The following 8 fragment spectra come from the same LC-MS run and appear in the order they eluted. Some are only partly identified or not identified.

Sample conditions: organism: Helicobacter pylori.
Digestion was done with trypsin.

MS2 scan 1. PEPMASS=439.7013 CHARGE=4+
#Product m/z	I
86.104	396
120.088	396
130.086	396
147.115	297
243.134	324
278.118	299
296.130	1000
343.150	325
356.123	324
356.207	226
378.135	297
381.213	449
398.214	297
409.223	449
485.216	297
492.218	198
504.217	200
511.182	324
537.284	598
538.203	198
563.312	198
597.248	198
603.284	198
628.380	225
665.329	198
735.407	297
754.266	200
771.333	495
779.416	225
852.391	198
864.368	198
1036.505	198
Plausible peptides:
1. SAHLQMM[Oxidation]AVDEEHNK	tentative, 60%
2. SAHLQM[Oxidation]MAVDEEHNK	doubtful, 30%
Fragment matches (top candidate):
130.086 y1-17
147.115 y1
296.130 b3
398.214 y3
409.223 b4
511.182 int. DEEH
537.284 b5
771.333 y6
852.391 y7-18

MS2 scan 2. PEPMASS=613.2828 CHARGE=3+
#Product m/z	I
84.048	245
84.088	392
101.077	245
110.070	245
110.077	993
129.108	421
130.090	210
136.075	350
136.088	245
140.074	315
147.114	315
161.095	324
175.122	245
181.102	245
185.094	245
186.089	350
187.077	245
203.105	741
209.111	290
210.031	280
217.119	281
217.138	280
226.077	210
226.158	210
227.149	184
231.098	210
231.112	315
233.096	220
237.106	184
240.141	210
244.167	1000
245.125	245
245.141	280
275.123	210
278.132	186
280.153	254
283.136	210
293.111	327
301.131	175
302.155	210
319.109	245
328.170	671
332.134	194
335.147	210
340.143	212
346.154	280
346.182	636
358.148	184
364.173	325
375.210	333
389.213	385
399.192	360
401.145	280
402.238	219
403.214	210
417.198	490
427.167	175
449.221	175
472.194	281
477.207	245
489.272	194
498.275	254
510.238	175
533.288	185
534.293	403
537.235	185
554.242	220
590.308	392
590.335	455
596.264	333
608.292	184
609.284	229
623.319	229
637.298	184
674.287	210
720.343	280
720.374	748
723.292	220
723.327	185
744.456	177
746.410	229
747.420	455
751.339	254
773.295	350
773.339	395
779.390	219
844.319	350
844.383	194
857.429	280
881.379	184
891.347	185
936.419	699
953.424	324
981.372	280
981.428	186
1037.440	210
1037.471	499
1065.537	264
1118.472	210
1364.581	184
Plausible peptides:
1. TENGYHAAHHPFTMPK	confident, 99%
Calculated monoisotopic mass: 1836.8366 Da
Fragment matches:
110.070 imm. H
136.075 imm. Y
147.114 y1
203.105 a2
226.158 y2-18
231.098 b2
244.167 y2
375.210 y3
623.319 y5
720.374 y6
723.327 b13-18^2
857.429 y7
953.424 a9
981.428 b9
1065.537 y9
1118.472 b10

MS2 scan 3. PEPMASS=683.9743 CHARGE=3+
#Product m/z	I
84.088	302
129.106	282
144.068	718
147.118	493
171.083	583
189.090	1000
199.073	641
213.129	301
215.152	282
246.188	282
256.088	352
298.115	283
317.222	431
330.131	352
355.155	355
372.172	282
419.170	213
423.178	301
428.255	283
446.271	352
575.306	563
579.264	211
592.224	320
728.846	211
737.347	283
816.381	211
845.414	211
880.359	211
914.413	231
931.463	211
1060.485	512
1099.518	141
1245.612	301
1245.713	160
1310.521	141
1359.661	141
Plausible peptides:
1. DTGSDTNNGKENEIEEAVK	fairly confident, 90%
Calculated monoisotopic mass: 2048.9134 Da
Fragment matches:
189.090 a2
199.073 b2-18
256.088 b3-18
317.222 y3
330.131 int. EEA
428.255 y4-18
575.306 y5
728.846 y13-17^2
845.414 y15^2
931.463 y8
1245.612 y11
1359.661 y12

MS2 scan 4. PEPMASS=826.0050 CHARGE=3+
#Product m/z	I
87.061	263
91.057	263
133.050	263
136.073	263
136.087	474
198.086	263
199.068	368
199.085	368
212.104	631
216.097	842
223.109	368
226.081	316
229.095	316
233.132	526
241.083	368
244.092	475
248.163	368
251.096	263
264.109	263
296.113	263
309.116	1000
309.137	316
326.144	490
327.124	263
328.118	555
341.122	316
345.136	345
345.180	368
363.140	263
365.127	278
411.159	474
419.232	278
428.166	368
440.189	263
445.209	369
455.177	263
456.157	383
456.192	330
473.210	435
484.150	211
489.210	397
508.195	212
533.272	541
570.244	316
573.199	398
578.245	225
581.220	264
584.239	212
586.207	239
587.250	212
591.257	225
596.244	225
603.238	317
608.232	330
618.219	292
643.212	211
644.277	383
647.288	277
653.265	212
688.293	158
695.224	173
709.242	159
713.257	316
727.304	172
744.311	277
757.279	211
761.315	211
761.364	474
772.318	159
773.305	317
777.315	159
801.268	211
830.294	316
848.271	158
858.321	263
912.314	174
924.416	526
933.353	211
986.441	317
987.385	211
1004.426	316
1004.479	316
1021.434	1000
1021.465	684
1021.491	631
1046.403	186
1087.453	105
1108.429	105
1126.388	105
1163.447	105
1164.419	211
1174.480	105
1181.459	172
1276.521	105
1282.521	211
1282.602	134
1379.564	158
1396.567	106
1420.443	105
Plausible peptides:
1. YSNENPNNFNTC[Carbamidomethyl]PYNNNGNTK	confident, 99%
Calculated monoisotopic mass: 2475.0146 Da
Fragment matches:
136.073 imm. Y
223.109 a2
248.163 y2
345.180 y3-17
419.232 y4
533.272 y5
591.257 y10^2
608.232 b5
761.364 y7
924.416 y8
933.353 b8
1004.426 y9-17
1021.465 y9
1379.564 y12-17
1396.567 y12

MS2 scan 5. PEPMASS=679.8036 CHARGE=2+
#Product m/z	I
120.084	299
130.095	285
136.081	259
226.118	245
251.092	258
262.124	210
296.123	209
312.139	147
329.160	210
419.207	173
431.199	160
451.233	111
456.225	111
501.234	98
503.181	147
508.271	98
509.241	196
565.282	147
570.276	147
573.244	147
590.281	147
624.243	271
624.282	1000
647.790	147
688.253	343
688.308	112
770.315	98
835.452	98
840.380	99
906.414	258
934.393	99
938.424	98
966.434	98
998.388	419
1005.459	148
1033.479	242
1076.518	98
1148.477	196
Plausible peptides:
1. DGRPM[Oxidation]DYFVDK	fairly confident, 90%
Calculated monoisotopic mass: 1357.5973 Da
Fragment matches:
329.160 b3
508.271 y4
573.244 b5
998.388 b8
1033.479 b9-64

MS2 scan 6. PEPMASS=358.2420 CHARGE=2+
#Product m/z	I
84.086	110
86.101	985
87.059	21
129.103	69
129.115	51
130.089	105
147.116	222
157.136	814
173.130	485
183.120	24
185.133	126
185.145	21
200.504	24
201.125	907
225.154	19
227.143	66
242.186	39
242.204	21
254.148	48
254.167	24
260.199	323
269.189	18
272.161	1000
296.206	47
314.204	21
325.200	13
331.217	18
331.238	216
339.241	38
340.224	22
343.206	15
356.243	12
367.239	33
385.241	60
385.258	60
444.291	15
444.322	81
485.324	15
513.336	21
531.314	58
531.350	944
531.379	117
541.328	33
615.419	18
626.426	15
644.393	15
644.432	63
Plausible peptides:
1. AISLAIK	fairly confident, 95%
2. ALSLALK	doubtful, 5%
Calculated monoisotopic mass: 714.4640 Da
Fragment matches (top candidate):
129.103 y1-18
157.136 a2
173.130 int. IS-28
201.125 int. IS
242.186 y2-18
254.148 b3-18
260.199 y2
272.161 b3
314.204 y3-17
331.238 y3
367.239 b4-18
385.241 b4
444.322 y4
513.336 y5-18
531.350 y5
626.426 y6-18
644.432 y6

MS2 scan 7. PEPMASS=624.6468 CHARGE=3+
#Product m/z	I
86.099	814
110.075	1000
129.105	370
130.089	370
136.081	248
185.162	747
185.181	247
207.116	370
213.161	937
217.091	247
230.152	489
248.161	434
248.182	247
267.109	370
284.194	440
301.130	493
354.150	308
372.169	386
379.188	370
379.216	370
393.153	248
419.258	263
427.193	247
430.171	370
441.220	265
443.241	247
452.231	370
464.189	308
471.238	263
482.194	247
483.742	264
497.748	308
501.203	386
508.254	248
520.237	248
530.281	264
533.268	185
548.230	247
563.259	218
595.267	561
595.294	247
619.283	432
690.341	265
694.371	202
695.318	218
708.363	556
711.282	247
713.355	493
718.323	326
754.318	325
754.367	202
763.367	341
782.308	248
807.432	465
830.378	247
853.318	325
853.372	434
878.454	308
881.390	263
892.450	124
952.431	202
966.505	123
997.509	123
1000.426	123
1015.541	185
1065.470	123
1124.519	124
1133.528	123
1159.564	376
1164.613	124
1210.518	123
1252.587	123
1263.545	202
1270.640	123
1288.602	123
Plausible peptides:
1. IVAYHESGHAVISEMTK	confident, 99%
Calculated monoisotopic mass: 1870.9247 Da
Fragment matches:
86.099 imm. L/I
130.089 y1-17
185.162 a2
213.161 b2
230.152 y2-18
248.161 y2
284.194 b3
430.171 int. YHE
497.748 b9^2
533.268 b10^2
595.267 y5
690.341 y6-18
708.363 y6
713.355 b6
807.432 y7
830.378 y15^2
878.454 y8
997.509 y9-18
1015.541 y9
1159.564 y11
1288.602 y12

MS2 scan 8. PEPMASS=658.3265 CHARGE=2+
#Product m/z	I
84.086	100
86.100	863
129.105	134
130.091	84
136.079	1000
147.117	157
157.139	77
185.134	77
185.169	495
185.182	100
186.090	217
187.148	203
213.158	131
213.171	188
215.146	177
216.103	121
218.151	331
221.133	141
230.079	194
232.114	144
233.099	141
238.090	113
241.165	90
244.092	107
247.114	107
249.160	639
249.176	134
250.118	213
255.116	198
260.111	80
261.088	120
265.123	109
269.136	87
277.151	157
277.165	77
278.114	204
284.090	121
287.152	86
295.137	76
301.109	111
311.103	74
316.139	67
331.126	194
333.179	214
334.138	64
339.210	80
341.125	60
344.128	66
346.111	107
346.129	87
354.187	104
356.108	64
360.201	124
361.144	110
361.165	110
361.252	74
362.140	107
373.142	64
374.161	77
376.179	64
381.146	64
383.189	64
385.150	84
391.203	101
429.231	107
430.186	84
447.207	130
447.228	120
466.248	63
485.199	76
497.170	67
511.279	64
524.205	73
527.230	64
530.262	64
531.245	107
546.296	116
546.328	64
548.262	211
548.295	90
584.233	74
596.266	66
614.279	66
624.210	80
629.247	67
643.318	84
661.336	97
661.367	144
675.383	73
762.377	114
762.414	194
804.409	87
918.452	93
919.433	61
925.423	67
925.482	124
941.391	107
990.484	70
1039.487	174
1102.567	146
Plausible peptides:
1. LYNYTLTNDAK	confident, 99%
Calculated monoisotopic mass: 1314.6456 Da
Fragment matches:
136.079 imm. Y
218.151 y2
249.160 a2
277.151 b2
333.179 y3
391.203 b3
430.186 y4-17
447.228 y4
530.262 y5-18
531.245 y5-17
548.262 y5
661.367 y6
762.414 y7
925.482 y8
1039.487 y9